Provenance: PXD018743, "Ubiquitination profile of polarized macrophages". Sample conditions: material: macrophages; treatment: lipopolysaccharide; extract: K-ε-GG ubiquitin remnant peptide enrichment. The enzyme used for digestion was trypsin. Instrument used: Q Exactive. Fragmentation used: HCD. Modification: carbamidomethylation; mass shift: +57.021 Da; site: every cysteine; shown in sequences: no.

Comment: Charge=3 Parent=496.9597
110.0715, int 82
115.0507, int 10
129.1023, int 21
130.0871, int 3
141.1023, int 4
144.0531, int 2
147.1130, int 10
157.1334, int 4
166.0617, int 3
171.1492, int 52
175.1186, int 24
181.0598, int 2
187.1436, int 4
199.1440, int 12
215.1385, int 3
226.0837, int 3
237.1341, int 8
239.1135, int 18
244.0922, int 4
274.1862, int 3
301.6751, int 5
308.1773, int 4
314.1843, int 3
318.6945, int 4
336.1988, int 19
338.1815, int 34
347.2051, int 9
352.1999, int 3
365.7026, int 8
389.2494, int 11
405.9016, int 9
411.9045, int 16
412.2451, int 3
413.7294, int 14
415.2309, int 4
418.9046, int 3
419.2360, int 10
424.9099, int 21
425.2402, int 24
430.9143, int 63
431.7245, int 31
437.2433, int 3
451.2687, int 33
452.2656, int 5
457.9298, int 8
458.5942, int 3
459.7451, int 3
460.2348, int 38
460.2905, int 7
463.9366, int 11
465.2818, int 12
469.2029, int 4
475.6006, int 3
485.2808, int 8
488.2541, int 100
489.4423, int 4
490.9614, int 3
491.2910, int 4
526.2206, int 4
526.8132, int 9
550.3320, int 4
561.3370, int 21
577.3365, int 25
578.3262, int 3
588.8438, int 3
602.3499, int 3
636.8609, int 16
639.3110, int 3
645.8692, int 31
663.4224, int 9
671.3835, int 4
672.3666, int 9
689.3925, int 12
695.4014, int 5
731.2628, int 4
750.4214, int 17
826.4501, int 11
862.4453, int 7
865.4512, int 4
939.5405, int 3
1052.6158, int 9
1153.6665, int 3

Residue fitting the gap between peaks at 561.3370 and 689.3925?
Peak-to-peak difference 128.0555; matches glutamine (Q), residue mass 128.0586.

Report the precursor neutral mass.
Subtract 1.00728 from the m/z and multiply the result by 3: 1487.857 Da.

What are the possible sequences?
VVHTILHQTAK(gg)K
ID confidence: 99%

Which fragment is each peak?
imm. H	110.0715
y1-H2O	129.1023
y1-NH3	130.0871
y1	147.1130
a2	171.1492
b2	199.1440
b3	336.1988
internal VHT	338.1815
internal HTI	352.1999
y2	389.2494
y6++	413.7294
internal TAK(gg)	415.2309
b4-H2O	419.2360
y10+++	430.9143
b4	437.2433
internal VHTI	451.2687
y3	460.2905
y11+++	463.9366
internal HTIL	465.2818
p-H2O+++	490.9614
p-NH3+++	491.2910
y8++	526.8132
b5	550.3320
y4	561.3370
y9++	577.3365
y10-H2O++	636.8609
y10++	645.8692
b6	663.4224
y5-H2O	671.3835
y5-NH3	672.3666
y5	689.3925
y11++	695.4014
y6	826.4501
y7	939.5405
y8	1052.6158
y9	1153.6665